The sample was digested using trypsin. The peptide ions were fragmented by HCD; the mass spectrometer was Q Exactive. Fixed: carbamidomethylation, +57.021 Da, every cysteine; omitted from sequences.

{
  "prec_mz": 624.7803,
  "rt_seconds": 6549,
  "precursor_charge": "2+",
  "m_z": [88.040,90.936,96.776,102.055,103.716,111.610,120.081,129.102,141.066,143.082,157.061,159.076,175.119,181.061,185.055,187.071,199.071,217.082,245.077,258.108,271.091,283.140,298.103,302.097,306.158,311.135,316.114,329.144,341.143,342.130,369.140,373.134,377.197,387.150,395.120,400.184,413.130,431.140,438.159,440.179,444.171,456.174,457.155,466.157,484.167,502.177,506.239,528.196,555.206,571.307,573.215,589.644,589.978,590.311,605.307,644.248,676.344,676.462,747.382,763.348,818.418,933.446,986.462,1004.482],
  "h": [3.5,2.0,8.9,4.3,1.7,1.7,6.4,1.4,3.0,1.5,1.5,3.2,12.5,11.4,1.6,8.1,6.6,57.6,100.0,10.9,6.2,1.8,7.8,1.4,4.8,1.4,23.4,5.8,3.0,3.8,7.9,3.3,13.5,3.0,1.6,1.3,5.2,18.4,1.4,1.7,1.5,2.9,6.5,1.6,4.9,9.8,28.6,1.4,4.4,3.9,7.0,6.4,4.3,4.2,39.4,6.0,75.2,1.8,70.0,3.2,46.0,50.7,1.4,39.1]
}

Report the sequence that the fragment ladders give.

A precursor at m/z 624.7803 with charge 2+ means a neutral mass of 1247.546 Da.

y ions: C-terminus first, starting mass water plus a proton (19.018):
y1 175.119: +156.101 = R
y2 306.158: +131.039 = M
y3 377.197: +71.039 = A
y4 506.239: +129.042 = E
y5 605.307: +99.068 = V
y6 676.344: +71.037 = A
y7 747.382: +71.038 = A
y8 818.418: +71.036 = A
y9 933.446: +115.028 = D
y10 1004.482: +71.036 = A
Final y -> MH+: 244.07 = a gap that may be D + E, or M(+15.99) + P (this step gives no order)

The b series goes from the N-terminus, and its starting value is a proton (1.007):
b2 245.077: +244.070 = a gap that may be D + E, or M(+15.99) + P (this step gives no order)
b3 316.114: +71.037 = A
b4 431.140: +115.026 = D
b5 502.177: +71.037 = A
b6 573.215: +71.038 = A
b7 644.248: +71.033 = A

Sequence with mass gaps: [244.070]ADAAAVEAMR.

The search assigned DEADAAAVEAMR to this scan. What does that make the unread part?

Gap 244.070 -> DE (244.070)
Peptide mass: 1247.545 Da (calculated).

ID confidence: almost certain
Peak assignments: 245.077 [b2]; 676.344 [y6]; 747.382 [y7]; 217.082 [a2]; 933.446 [y9]; 818.418 [y8]; 605.307 [y5]; 1004.482 [y10]; 506.239 [y4]; 316.114 [b3]; 431.140 [b4]; 377.197 [y3]; 175.119 [y1]; 258.108 [ADA internal]; 502.177 [b5]; 187.071 [AD internal]; 298.103 [b3-H2O]; 573.215 [b6]; 644.248 [b7]; 329.144 [ADAA internal]; 413.130 [b4-H2O]; 484.167 [b5-H2O]; 306.158 [y2]; 555.206 [b6-H2O]; 102.055 [imm. E]; 88.040 [a1]; 159.076 [AD-CO internal]; 387.150 [EADA internal]; 143.082 [AA internal]; 986.462 [y10-H2O]